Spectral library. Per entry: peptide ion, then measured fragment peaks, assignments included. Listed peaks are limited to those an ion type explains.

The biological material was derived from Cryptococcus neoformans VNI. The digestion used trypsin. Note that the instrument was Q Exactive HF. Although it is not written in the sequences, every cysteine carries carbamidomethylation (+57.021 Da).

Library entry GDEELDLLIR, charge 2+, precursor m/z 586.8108
86.097|999 = immonium L/I
102.055|236 = immonium E
145.061|93 = a2
173.056|335 = b2
175.119|269 = y1
241.082|67 = int(EE-H2O)
259.092|157 = int(EE)
288.203|180 = y2
302.097|120 = b3
401.286|183 = y3
431.140|99 = b4
514.370|168 = y4
629.397|314 = y5
742.481|208 = y6
Confidence: 99%

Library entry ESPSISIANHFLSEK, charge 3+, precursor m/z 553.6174
70.066|999 = immonium P
84.045|85 = immonium E-H2O
84.081|77 = immonium K-NH3
86.097|953 = immonium L/I
102.055|126 = a1
110.071|115 = immonium H
120.081|532 = immonium F
129.102|249 = y1-H2O
147.113|173 = y1
157.097|180 = int(SP-CO)
167.081|85 = int(SP-H2O)
173.128|275 = int(SI-CO)
185.092|232 = int(SP)
189.087|240 = a2
199.071|234 = b2-H2O
201.123|173 = int(SI)
217.081|141 = b2
363.187|81 = y3
383.155|112 = b4-H2O
473.242|90 = y8^2
481.592|390 = y13^3
529.784|78 = y9^2
573.299|436 = y10^2
623.339|66 = y5
629.841|111 = y11^2
673.357|127 = y12^2
721.883|94 = y13^2
Confidence: 99%

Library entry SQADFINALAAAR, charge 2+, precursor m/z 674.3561
60.045|109 = a1
86.097|999 = immonium L/I
101.071|52 = immonium Q
120.081|182 = immonium F
157.134|238 = int(AL-CO)
175.119|74 = y1
185.128|105 = int(AL)
216.098|676 = b2
246.156|58 = y2
287.135|153 = b3
388.229|118 = y4
402.162|80 = b4
501.312|88 = y5
549.228|55 = b5
572.351|69 = y6
686.394|214 = y7
799.482|68 = y8
Confidence: 99%